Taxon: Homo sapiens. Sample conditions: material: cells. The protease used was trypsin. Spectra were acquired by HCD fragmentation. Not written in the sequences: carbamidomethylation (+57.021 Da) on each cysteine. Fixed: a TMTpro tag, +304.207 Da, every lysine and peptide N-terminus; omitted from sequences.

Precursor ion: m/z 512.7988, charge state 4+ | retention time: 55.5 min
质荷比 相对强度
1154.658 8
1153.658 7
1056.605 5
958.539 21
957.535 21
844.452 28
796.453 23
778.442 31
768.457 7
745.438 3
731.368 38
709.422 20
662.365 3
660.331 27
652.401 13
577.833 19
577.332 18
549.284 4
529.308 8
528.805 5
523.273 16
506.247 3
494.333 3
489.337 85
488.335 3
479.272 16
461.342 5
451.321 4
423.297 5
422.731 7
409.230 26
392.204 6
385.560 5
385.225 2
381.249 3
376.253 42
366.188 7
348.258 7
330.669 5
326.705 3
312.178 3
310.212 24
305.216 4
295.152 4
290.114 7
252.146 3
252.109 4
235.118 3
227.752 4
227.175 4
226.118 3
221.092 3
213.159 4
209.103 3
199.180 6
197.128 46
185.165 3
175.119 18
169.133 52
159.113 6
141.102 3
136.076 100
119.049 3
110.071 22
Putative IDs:
1) ALYGSVPVLLAHNPHR, probability 99%
Modifications: only the fixed ones
Elemental formula: C88[13C]7H151N25[15N]2O23
Monoisotopic mass: 2047.1652 Da
Matched intensity: 93%
Cleavages seen: 15 of 15
Protein: Neutral alpha-glucosidase AB (GANAB, Q14697)
Location: 294-309
Neutral mass: 2047.166 Da
Peptide ends: one end was not made by the enzyme
Marked peaks: imm. H (110.071); imm. Y (136.076); int(VP-CO) (169.133); y(1) (175.119); int(VL-CO) (185.165); int(VP) (197.128); int(LL-CO) (199.180); int(AH) (209.103); int(VL) (213.159); int(YG) (221.092); int(LL) (227.175); int(PH) (235.118); int(HN) (252.109); y(2)-NH3 (295.152); intact tag (305.216); int(PVL) (310.212); y(2) (312.178); y(5)^2 (330.669); a(1) (348.258); y(6)^2 (366.188); b(1) (376.253); y(10)^3 (385.225); y(3)-NH3 (392.204); y(3) (409.230); y(7)^2 (422.731); int(PVLL) (423.297); a(2) (461.342); y(8)^2 (479.272); b(2) (489.337); int(PVLLA) (494.333); y(4)-NH3 (506.247); y(4) (523.273); y(9)^2 (528.805); y(10)^2 (577.332); y(10)^2+i (577.833); b(3) (652.401); y(5) (660.331); b(4) (709.422); y(6) (731.368); a(5) (768.457); b(5)-H2O (778.442); b(5) (796.453); y(7) (844.452); y(8) (957.535); y(8)+i (958.539); y(9) (1056.605); y(10) (1153.658); y(10)+i (1154.658)